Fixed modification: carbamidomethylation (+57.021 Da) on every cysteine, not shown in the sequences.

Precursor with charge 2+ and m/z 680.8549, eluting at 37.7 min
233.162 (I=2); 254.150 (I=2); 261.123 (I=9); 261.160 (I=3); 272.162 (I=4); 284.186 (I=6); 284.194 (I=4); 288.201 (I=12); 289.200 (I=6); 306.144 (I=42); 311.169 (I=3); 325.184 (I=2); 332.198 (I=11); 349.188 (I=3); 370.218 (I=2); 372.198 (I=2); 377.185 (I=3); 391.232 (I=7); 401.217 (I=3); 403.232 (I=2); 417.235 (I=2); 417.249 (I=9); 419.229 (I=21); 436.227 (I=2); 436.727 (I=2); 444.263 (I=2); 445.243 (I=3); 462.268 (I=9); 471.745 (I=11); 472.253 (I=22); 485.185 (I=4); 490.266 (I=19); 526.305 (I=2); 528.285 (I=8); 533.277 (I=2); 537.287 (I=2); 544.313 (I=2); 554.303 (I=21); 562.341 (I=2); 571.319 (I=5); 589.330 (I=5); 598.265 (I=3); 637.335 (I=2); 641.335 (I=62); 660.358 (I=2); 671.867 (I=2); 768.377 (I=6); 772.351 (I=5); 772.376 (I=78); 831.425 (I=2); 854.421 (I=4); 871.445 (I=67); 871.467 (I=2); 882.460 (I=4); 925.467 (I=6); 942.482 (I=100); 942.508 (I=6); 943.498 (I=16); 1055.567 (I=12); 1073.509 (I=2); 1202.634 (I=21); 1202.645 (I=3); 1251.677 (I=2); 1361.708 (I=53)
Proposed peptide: SAFLAVMSHELR (confidence 99%)
Formula: C60H97N17O17S
Monoisotopic mass: 1359.6969 Da
Error: -1.2 ppm
Matched intensity: 76%
Bonds covered: 10 of 11
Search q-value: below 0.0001
Taxon: Caulobacter vibrioides
Measured neutral mass: 1359.695 Da
Residues the ladder does not order: L11-R12
Explained peaks: y8 942.48 | y6 772.38 | y7 871.45 | y5 641.34 | b3 306.14 | b5-H2O 472.25 | y10 1202.63 | b4 419.23 | y4 554.30 | b5 490.27 | y2 288.20 | y9 1055.57 | y8++ 471.75 | internal AFL 332.20 | y3 417.25 | a5 462.27 | y9++ 528.29 | a4 391.23 | b6-H2O 571.32 | b6 589.33 | internal LAV 284.19 | y7-NH3 854.42 | b4-H2O 401.22 | internal FL 261.16 | internal AFLA 403.23 | y7++ 13C 436.73 | y7++ 436.23 | b10 1073.51 | y11++ 637.34

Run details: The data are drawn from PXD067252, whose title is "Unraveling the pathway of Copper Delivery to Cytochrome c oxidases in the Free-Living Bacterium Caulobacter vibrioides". Material from Caulobacter vibrioides NA1000 was analysed. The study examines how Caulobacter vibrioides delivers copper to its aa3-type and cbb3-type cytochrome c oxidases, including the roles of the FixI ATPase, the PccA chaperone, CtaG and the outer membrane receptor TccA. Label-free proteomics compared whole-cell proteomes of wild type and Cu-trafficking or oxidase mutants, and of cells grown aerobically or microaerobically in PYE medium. Sample conditions: strain: NA1000; material: whole cells. Proteins were digested with trypsin. The experiment used timsTOF Pro as its mass spectrometer.